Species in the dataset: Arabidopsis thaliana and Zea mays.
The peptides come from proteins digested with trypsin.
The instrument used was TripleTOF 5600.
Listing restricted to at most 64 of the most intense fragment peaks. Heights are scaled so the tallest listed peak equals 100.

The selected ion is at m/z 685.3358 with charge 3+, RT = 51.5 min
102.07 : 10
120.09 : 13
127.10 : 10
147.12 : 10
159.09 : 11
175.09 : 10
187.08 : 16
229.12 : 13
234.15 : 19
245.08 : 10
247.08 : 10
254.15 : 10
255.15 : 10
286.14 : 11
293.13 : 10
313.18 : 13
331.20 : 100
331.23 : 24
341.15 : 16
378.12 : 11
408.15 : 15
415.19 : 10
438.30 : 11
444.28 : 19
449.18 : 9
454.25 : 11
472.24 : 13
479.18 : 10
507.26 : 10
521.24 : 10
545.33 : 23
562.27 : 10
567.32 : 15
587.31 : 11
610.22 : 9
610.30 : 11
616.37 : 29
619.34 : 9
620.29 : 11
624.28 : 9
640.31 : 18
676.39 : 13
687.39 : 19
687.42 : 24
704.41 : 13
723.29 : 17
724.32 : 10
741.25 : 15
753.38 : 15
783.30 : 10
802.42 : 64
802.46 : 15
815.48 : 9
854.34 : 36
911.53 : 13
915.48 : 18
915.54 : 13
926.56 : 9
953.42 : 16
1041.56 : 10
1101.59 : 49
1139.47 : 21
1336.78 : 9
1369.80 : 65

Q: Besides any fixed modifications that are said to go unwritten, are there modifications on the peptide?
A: No, none to report.

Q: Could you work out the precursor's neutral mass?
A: Multiplying (m/z − 1.00728) by 3 gives a neutral mass of 2052.986 Da.

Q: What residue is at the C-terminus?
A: K, lysine.

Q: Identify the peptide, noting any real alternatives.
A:
1) AMMDEYLVGEIDAATIPSK, 0.99

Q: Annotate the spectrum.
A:
147.12 y1
175.09 a2
187.08 internal-GE
229.12 internal-ID
234.15 y2
245.08 internal-DE
247.08 internal-MD
286.14 internal-VGE
313.18 y3-H2O
331.20 y3
378.12 internal-MMD
415.19 internal-GEID
444.28 y4
545.33 y5
616.37 y6
687.39 y7
741.25 b6
802.42 y8
854.34 b7
915.54 y9
953.42 b8
1101.59 y11
1139.47 b10

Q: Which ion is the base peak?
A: The annotation at m/z 331.20 is y3, which stands for the last 3 residues (PSK), charge 1+.

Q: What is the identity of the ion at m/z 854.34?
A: The peak at m/z 854.34 comes from b7, that is, the first 7 residues (AMMDEYL), charge 1+.

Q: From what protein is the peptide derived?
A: Cytochrome b5 (LOC100216924, B4FKH7, Zea mays), residues 69 to 87.